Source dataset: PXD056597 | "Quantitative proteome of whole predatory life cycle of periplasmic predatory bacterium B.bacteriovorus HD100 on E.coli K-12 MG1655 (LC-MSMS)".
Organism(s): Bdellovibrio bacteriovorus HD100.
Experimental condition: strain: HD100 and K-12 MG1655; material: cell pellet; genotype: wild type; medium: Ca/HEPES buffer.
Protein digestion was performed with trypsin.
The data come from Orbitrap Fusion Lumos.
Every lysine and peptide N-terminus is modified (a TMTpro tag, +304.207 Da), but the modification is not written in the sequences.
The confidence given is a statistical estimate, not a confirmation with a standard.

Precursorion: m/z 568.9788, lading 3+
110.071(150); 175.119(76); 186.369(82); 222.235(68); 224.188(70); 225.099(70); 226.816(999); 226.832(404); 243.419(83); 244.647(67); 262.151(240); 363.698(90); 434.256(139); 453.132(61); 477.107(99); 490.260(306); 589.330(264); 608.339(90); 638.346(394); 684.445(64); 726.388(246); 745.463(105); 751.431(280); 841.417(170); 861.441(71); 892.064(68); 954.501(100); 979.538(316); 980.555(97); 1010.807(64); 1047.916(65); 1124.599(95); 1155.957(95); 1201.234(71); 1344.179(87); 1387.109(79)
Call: EFGLLDHVVESR
Estimated confidence: 50%
Other candidates: EFGLIDHVVESR - 50%
Assignments, assuming the first: 110.071 is imm. H; 175.119 is y1; 262.151 is y2; 363.698 is y6++; 434.256 is b1; 490.260 is y4; 589.330 is y5; 608.339 is b8++; 638.346 is b3; 726.388 is y6; 751.431 is b4; 841.417 is y7; 954.501 is y8; 979.538 is b6; 1124.599 is y10